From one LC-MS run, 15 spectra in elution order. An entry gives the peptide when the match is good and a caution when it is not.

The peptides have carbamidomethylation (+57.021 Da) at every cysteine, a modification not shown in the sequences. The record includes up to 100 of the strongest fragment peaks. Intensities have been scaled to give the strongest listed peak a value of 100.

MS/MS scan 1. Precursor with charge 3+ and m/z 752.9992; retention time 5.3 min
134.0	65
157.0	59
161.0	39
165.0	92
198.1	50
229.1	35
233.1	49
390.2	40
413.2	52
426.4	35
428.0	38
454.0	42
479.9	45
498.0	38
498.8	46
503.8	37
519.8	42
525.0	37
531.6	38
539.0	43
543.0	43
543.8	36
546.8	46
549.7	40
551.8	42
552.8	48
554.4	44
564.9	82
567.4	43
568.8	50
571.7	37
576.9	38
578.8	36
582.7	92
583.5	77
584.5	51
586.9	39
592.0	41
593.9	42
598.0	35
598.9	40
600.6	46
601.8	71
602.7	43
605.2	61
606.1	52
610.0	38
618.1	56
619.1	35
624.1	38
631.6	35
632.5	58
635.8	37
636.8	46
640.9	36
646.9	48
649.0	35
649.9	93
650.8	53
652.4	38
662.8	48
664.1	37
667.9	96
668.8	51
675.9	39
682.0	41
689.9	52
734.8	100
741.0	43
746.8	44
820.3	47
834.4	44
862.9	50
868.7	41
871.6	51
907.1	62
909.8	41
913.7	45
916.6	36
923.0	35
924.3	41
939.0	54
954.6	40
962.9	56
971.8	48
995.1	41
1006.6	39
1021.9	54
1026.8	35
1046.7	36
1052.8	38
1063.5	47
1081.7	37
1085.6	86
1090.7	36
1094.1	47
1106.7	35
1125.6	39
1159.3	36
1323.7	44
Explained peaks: 390.2 = y3, 618.1 = y5, 820.3 = y7, 871.6 = y15++, 907.1 = y16++, 746.8 = prec-H2O+++
Rank 1: QSVEASGHHTHHQSDNNNEK as its M+1 isotope [fairly confident, 90%]
Theoretical neutral mass: 2254.9700 Da
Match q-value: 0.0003

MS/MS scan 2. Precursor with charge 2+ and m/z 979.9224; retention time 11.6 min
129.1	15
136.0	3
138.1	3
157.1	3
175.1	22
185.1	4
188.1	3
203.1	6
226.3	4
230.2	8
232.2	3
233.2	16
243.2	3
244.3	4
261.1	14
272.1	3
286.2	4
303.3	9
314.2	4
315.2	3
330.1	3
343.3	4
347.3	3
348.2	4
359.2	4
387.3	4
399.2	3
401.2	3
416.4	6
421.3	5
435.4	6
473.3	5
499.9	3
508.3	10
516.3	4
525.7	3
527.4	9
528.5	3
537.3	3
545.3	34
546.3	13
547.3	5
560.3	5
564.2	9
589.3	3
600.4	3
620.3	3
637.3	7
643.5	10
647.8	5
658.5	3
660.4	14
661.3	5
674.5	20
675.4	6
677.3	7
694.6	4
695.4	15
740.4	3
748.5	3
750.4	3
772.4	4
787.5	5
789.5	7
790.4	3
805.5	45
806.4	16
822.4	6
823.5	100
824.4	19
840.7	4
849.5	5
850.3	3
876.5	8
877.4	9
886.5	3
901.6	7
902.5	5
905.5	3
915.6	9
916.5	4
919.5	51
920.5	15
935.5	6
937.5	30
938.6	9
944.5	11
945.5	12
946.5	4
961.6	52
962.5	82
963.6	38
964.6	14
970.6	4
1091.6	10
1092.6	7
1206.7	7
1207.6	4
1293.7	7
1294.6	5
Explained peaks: 175.1 = y1, 303.3 = y2, 416.4 = y3, 473.3 = y4, 560.3 = y5, 674.5 = y6, 789.5 = y7, 876.5 = y8, 963.6 = y9, 1091.6 = y10, 1206.7 = y11, 1293.7 = y12, 261.1 = b2, 348.2 = b3, 157.1 = y1-H2O, 945.5 = y9-H2O, 243.2 = b2-H2O, 330.1 = b3-H2O, 233.2 = a2, 637.3 = a6, 675.4 = y6 isotope, 790.4 = y7 isotope, 964.6 = y9 isotope, 1092.6 = y10 isotope, 1207.6 = y11 isotope, 1294.6 = y12 isotope
Rank 1: MESDSDSDKSSDNSGLKR as its M+1 isotope [confident, 99%]
Theoretical neutral mass: 1956.8331 Da
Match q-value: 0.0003

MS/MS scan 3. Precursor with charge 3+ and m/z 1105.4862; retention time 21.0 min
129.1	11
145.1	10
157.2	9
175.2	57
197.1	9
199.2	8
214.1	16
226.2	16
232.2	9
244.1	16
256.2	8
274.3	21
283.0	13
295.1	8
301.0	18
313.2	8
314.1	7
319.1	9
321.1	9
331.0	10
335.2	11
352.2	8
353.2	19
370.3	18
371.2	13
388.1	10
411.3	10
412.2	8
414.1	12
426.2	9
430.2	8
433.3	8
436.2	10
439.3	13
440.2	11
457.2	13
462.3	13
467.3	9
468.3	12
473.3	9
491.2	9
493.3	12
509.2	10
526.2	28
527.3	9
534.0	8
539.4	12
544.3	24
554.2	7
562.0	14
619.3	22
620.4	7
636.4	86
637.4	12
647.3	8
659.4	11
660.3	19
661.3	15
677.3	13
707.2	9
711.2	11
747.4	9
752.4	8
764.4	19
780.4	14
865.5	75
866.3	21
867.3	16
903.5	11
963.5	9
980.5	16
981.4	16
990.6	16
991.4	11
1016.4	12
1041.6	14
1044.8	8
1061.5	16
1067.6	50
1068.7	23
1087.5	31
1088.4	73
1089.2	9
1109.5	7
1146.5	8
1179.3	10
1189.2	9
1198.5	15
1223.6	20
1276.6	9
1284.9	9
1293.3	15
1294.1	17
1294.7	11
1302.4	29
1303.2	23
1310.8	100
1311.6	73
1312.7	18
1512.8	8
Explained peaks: 175.2 = y1, 274.3 = y2, 411.3 = y3, 468.3 = y4, 539.4 = y5, 636.4 = y6, 764.4 = y7, 865.5 = y8, 433.3 = y8++, 980.5 = y9, 1067.6 = y10, 1223.6 = y12, 1310.8 = y13, 1512.8 = y15, 990.6 = y19++, 1198.5 = y23++, 145.1 = b2, 232.2 = b3, 319.1 = b4, 493.3 = b6, 780.4 = b16++, 157.2 = y1-H2O, 256.2 = y2-H2O, 747.4 = y7-NH3, 963.5 = y9-NH3, 214.1 = b3-H2O, 637.4 = y6 isotope, 1068.7 = y10 isotope
Rank 1: SGSSSSSIPESQSNHSN[+0.9840]QSDSGVSDTQPAGHVR [tentative, 60%]; or SGSSSSSIPESQSNHSNQ[+0.9840]SDSGVSDTQPAGHVR [doubtful, 15%]; or SGSSSSSIPESQSN[+0.9840]HSNQSDSGVSDTQPAGHVR [doubtful, 10%]; or SGSSSSSIPESQSNHSNQSDSGVSDTQPAGHVR as its M+1 isotope [doubtful, 10%]

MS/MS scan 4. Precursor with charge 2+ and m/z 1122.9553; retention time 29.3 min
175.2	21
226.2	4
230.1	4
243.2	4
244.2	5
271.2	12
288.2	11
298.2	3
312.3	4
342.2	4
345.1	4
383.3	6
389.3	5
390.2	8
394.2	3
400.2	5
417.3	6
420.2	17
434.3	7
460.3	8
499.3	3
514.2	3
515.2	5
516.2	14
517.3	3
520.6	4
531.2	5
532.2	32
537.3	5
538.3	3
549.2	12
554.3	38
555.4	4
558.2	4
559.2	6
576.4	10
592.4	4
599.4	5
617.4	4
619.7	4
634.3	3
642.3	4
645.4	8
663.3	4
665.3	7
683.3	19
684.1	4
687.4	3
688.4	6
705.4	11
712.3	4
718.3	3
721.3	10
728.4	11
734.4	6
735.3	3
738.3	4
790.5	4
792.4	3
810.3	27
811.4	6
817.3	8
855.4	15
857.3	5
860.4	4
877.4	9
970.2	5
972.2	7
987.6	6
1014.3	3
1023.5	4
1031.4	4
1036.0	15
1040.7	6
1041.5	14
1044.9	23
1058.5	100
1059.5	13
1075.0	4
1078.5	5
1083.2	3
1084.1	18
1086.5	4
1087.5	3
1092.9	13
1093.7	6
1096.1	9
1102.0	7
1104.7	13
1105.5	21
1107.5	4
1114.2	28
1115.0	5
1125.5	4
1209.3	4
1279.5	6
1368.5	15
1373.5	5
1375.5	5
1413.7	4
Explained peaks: no ion series assigned
Rank 1: unassigned

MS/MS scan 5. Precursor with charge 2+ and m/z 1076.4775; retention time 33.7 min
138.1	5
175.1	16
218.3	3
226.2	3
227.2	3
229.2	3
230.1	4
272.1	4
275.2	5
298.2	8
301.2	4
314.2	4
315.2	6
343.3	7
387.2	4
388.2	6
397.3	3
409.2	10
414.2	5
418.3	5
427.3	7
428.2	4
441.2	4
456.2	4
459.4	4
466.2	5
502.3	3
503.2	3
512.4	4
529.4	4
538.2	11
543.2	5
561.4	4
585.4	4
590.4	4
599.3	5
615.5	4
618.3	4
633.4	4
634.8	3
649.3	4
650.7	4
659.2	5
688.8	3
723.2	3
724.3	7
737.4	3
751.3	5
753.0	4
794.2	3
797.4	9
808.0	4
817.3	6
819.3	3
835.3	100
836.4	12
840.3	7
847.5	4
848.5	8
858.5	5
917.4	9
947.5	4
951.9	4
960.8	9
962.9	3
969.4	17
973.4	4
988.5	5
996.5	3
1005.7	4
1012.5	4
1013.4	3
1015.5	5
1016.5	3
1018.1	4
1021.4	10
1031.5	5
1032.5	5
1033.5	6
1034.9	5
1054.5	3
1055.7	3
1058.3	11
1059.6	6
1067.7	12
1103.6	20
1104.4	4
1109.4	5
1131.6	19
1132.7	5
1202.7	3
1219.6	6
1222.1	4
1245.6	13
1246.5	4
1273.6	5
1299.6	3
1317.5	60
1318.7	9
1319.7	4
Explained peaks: no ion series assigned
Rank 1: no confident match

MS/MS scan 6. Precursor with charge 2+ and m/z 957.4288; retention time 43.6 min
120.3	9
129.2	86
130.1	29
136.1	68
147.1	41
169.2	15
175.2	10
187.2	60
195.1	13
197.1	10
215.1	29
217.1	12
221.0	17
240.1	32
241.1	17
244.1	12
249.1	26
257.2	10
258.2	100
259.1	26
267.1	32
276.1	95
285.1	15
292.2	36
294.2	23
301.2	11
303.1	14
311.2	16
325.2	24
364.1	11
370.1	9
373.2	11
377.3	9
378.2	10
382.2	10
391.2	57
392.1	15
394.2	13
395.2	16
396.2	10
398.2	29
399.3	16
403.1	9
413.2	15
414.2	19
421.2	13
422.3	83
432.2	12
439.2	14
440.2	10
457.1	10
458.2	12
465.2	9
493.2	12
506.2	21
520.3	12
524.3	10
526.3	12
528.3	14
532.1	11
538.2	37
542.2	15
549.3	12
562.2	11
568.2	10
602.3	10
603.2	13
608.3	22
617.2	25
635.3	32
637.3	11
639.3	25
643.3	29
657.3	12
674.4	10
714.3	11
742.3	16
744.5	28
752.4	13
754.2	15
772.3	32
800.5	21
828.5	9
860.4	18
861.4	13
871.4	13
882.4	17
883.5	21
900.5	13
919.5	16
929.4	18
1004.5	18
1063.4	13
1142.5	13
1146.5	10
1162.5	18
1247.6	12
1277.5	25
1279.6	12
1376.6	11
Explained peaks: 147.1 = y1, 276.1 = y2, 391.2 = y3, 538.2 = y4, 637.3 = y5, 752.4 = y6, 1142.5 = y9, 1279.6 = y10, 215.1 = b2, 378.2 = b3, 506.2 = b4, 635.3 = b5, 772.3 = b6, 919.5 = b7, 1162.5 = b9, 1277.5 = b10, 1376.6 = b11, 129.2 = y1-H2O, 258.2 = y2-H2O, 373.2 = y3-H2O, 197.1 = b2-H2O, 617.2 = b5-H2O, 754.2 = b6-H2O, 187.2 = a2, 136.1 = immonium Y, 392.1 = y3 isotope
Rank 1: DVYKEHFQDDVFN[+0.9840]EK [confident, 99%]
Theoretical neutral mass: 1912.8479 Da
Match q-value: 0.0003

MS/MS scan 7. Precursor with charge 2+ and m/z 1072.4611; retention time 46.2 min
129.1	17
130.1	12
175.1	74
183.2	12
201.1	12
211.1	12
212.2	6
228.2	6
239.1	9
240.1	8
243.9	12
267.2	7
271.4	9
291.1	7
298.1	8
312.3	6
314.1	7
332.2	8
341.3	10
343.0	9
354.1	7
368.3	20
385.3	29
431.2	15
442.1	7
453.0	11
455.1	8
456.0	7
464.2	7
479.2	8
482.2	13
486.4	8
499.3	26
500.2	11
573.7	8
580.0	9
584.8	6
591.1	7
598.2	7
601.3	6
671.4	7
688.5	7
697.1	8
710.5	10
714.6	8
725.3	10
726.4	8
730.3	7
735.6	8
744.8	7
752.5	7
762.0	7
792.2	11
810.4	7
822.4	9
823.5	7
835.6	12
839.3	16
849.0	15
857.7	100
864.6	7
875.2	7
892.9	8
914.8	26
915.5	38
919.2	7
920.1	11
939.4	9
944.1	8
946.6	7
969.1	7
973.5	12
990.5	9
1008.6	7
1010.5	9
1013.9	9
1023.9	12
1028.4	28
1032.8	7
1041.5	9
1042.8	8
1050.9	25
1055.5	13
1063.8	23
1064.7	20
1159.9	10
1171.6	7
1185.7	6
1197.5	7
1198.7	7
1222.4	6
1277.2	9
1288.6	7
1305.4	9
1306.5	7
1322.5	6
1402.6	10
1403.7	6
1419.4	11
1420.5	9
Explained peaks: 175.1 = y1, 385.3 = y3, 499.3 = y4, 839.3 = y7, 990.5 = y8, 710.5 = y12++, 792.2 = y13++, 857.7 = y14++, 201.1 = b2, 431.2 = b4, 725.3 = b6, 1305.4 = b11, 368.3 = y3-NH3, 822.4 = y7-NH3, 973.5 = y8-NH3, 183.2 = b2-H2O, 298.1 = b3-H2O, 1288.6 = b11-NH3, 1402.6 = b12-NH3 or y12-NH3, 500.2 = y4 isotope, 1306.5 = b11 isotope
Rank 1: VTDDMYAEQTENPENPLR + a sodium ion in place of a proton (+21.982 Da) (site open) [fairly confident, 90%]

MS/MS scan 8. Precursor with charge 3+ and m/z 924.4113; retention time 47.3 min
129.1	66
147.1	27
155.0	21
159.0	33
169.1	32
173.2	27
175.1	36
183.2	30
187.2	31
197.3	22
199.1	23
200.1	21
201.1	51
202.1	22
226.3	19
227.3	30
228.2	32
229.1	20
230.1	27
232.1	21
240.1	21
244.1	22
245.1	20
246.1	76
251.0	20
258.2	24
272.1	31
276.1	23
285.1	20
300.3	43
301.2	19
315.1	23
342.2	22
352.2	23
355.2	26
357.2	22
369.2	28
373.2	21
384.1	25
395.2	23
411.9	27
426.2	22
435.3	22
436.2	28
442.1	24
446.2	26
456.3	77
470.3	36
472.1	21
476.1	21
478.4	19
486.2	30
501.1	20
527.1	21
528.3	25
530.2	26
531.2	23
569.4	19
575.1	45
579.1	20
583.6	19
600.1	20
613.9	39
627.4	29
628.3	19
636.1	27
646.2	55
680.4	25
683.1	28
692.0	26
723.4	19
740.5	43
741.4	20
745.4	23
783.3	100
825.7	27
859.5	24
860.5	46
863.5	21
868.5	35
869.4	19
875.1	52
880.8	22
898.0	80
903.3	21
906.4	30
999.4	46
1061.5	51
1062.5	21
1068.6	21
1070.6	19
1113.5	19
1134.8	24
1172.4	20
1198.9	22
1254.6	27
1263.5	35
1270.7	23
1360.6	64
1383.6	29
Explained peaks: 175.1 = y1, 246.1 = y2, 446.2 = y4, 575.1 = y5, 646.2 = y6, 783.3 = y7, 1061.5 = y9, 1360.6 = y12, 999.4 = b8, 228.2 = y2-H2O, 357.2 = b3-H2O or y3-H2O, 1198.9 = y20++ or b20++, 1263.5 = y11 or b21++, 159.0 = immonium W, 1062.5 = y9 isotope
Rank 1: MDKEETKDWILPSDYDHAEAEAR plus a sodium ion in place of a proton (+21.982 Da), site not determined [fairly confident, 90%]

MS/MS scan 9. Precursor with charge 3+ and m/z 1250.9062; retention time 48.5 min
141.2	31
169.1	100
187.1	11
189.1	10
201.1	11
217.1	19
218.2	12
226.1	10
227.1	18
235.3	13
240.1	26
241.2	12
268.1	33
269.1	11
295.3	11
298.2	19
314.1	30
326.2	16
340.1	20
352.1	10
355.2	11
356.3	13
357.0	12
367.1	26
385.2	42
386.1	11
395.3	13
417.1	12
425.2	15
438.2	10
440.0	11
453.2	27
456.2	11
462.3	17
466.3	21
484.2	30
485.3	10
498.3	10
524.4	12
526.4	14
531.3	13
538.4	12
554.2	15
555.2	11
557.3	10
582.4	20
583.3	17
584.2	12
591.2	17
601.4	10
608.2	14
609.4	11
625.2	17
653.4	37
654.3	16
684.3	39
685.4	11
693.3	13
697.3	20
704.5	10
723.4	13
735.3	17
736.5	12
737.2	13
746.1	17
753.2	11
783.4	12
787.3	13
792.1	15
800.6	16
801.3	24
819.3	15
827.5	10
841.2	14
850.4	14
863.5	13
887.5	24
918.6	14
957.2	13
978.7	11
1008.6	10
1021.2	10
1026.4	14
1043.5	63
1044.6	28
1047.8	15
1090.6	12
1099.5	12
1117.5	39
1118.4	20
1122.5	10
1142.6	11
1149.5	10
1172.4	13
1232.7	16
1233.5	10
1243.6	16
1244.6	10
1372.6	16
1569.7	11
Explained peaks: 462.3 = y4, 591.2 = y5, 1043.5 = y9, 1172.4 = y10, 1243.6 = y11, 1372.6 = y12, 217.1 = b2, 314.1 = b3, 385.2 = b4, 484.2 = b5, 978.7 = b18++, 201.1 = y2-NH3, 1026.4 = y9-NH3, 367.1 = b4-H2O, 466.3 = b5-H2O, 189.1 = a2, 456.2 = a5, 736.5 = b14++ or y13++, 801.3 = y7-NH3 or b15++, 386.1 = b4 isotope, 485.3 = b5 isotope, 1044.6 = y9 isotope, 1244.6 = y11 isotope
Rank 1: SEPAVPPEEAEPHTEPEEQVPVEAEPQNIEDEAK [confident, 99%]
Theoretical neutral mass: 3749.7068 Da
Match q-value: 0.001

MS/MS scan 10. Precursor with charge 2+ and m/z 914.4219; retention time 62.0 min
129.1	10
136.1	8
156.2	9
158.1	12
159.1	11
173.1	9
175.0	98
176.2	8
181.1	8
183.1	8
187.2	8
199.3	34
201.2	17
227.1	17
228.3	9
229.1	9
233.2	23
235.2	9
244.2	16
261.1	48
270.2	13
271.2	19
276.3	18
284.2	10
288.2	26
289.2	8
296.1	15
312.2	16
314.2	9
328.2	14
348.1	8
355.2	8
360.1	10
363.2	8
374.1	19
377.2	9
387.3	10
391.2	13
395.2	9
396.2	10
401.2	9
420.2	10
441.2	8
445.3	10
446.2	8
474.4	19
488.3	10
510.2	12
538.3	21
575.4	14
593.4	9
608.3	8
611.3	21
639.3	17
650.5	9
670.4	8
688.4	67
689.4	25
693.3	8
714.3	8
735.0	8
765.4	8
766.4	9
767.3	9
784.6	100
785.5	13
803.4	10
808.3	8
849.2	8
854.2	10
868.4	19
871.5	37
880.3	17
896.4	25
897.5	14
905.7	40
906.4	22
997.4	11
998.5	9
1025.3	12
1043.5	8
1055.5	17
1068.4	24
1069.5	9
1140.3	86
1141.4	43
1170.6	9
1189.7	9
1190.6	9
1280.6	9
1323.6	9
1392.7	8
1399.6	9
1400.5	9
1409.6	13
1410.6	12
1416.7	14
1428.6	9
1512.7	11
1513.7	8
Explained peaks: 175.0 = y1, 288.2 = y2, 401.2 = y3, 575.4 = y5, 688.4 = y6, 803.4 = y7, 1189.7 = y10, 735.0 = y12++, 784.6 = y13++, 849.2 = y14++, 261.1 = b2, 360.1 = b3, 639.3 = b5, 896.4 = b7, 1025.3 = b8, 1140.3 = b9, 158.1 = y1-NH3, 270.2 = y2-H2O, 271.2 = y2-NH3, 670.4 = y6-H2O, 1043.5 = y9-H2O, 233.2 = a2, 611.3 = a5, 488.3 = y4 or b4, 905.7 = prec-H2O++, 689.4 = y6 isotope, 897.5 = b7 isotope, 1141.4 = b9 isotope, 1190.6 = y10 isotope
Rank 1: MEVQEQEEDISSLIR + a sodium ion in place of a proton (+21.982 Da) (site open) [fairly confident, 90%]

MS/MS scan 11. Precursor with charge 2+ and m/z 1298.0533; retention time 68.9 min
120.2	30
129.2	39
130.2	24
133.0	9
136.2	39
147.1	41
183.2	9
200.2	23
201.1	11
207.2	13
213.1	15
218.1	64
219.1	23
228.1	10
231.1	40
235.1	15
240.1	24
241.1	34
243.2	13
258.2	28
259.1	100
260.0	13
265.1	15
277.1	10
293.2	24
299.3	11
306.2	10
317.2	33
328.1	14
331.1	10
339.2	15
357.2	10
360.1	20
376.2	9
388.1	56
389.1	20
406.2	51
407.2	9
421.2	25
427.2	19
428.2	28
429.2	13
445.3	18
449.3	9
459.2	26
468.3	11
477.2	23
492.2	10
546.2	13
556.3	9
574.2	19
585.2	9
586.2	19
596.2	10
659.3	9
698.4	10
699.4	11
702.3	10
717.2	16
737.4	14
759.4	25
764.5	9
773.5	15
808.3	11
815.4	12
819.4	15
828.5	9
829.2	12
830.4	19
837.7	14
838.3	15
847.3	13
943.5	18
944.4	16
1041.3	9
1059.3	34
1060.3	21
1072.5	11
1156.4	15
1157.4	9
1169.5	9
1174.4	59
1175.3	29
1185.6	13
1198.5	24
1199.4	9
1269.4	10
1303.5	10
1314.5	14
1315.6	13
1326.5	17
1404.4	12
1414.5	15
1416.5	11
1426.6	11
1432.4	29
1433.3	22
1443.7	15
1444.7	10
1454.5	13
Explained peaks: no ion series assigned
Rank 1: no reliable match

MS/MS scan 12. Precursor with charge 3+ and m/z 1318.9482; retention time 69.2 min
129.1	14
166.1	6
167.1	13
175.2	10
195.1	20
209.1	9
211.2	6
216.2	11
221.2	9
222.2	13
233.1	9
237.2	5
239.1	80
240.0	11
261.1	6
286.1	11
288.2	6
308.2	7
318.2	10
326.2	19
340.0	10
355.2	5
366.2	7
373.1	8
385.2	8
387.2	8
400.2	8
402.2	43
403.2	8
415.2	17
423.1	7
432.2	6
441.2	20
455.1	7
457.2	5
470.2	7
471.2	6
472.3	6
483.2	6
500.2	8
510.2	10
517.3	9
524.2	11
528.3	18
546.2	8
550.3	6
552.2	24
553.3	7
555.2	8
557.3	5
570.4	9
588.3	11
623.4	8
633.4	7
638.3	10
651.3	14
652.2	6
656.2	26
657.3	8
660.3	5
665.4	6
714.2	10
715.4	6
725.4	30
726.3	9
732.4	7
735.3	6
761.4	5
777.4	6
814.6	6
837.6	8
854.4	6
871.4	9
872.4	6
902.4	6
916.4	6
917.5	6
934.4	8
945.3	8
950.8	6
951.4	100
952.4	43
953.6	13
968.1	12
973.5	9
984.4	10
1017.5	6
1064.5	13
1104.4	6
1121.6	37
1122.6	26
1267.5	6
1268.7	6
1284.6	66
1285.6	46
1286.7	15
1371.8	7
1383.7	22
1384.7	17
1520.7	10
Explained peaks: no ion series assigned
Rank 1: unknown

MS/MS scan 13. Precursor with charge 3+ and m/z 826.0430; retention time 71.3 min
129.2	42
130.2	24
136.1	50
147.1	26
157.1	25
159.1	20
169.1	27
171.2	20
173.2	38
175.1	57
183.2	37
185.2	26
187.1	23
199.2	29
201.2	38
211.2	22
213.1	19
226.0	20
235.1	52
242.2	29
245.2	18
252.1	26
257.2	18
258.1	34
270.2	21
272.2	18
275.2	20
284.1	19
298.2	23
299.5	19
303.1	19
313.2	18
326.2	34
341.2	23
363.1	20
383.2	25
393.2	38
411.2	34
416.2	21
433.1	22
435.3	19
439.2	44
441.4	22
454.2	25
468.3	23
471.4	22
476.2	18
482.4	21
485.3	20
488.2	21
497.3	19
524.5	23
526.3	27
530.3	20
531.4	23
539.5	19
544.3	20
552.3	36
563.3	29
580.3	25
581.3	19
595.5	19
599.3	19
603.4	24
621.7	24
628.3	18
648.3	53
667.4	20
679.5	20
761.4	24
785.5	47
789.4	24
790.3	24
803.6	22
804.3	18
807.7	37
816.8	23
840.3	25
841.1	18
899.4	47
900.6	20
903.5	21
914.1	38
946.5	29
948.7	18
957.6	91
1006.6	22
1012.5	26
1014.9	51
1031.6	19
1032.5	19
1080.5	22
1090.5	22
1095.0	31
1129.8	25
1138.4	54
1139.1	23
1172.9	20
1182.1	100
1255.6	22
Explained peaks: no ion series assigned
Rank 1: unidentified

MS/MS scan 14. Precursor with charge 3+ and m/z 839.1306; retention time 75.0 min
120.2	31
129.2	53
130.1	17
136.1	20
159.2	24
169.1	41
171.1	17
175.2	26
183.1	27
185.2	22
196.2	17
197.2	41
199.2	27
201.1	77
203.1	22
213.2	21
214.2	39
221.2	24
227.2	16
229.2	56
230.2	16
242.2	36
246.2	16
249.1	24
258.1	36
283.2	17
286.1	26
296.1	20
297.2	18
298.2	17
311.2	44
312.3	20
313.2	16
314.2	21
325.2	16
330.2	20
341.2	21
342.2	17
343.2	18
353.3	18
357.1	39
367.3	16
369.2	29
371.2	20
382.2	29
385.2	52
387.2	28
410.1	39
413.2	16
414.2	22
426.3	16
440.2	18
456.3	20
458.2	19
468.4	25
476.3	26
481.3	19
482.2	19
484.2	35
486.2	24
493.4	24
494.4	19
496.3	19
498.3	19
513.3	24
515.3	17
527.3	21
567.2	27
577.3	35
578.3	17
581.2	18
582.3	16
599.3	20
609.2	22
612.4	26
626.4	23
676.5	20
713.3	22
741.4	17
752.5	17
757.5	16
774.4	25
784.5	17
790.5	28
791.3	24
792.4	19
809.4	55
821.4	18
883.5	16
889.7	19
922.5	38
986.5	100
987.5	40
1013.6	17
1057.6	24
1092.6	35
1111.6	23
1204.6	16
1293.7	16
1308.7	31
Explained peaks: 246.2 = y2, 476.3 = y4, 577.3 = y5, 676.5 = y6, 790.5 = y7, 986.5 = y9, 1057.6 = y10, 1204.6 = y11, 752.5 = y14++, 229.2 = b2, 330.2 = b3, 387.2 = b4, 486.2 = b5, 599.3 = b6, 1111.6 = b11, 129.2 = y1-H2O, 369.2 = b4-H2O, 1293.7 = b13-H2O, 201.1 = a2, 458.2 = y4-H2O or a5, 120.2 = immonium F, 578.3 = y5 isotope, 987.5 = y9 isotope
Rank 1: VETGVLKPGMVVTFAPVNVTTEVK [fairly confident, 90%]
Theoretical neutral mass: 2514.3767 Da

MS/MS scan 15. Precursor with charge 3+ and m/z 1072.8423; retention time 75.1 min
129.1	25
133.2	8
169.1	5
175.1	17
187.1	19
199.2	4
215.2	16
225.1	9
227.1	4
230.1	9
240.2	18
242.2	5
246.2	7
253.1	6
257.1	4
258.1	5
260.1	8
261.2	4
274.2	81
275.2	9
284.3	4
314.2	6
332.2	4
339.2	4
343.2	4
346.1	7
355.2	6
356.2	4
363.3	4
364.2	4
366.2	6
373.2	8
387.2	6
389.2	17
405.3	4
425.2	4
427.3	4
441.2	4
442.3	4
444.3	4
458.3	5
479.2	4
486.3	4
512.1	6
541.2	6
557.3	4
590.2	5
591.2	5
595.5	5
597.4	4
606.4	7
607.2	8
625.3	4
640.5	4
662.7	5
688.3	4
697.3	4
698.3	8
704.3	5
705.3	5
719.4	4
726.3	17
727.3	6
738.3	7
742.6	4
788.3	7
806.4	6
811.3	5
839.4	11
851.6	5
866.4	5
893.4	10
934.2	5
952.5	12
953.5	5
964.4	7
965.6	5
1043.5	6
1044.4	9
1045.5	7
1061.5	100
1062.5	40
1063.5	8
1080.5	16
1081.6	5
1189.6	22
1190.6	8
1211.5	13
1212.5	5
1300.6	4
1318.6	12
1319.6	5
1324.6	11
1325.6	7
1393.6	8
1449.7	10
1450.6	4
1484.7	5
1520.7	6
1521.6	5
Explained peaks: 175.1 = y1, 274.2 = y2, 389.2 = y3, 591.2 = y5, 806.4 = y7, 893.4 = y8, 964.4 = y9, 1061.5 = y10, 1189.6 = y11, 1318.6 = y12, 1449.7 = y13, 1520.7 = y14, 215.2 = b2, 346.1 = b3, 726.3 = b6, 839.4 = b7, 952.5 = b8, 1080.5 = b9, 1211.5 = b10, 1324.6 = b11, 1484.7 = b12, 257.1 = y2-NH3, 486.3 = y4-H2O, 688.3 = y6-NH3, 1043.5 = y10-H2O, 1044.4 = y10-NH3, 1300.6 = y12-H2O, 187.1 = a2, 698.3 = a6, 727.3 = b6 isotope, 953.5 = b8 isotope, 965.6 = y9 isotope, 1045.5 = y10-NH3 isotope, 1062.5 = y10 isotope, 1081.6 = b9 isotope, 1190.6 = y11 isotope, 1212.5 = b10 isotope, 1319.6 = y12 isotope, 1325.6 = b11 isotope, 1450.6 = y13 isotope
Rank 1: DVMQN[+0.9840]HLLQMLCLVAMEKPASTNSDDVR [leaning, 80%]; or DVMQ[+0.9840]NHLLQMLCLVAMEKPASTNSDDVR [doubtful, 15%]
These differ only in where the modification sits.

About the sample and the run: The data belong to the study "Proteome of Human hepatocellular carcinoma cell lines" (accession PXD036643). Source organism: Homo sapiens. Sample details: run type: fraction series; strain: HCCLM3; material: cultured cells; health: hepatocellular carcinoma; medium: DMEM with 10% fetal bovine serum; extract: whole-cell lysate tryptic peptides, high-pH reversed-phase fractionated; fraction: 1. Proteolysis: trypsin. MS instrument: Q Exactive HF | fragmentation: HCD. Fragment masses are of low resolution, good to about 0.5 m/z.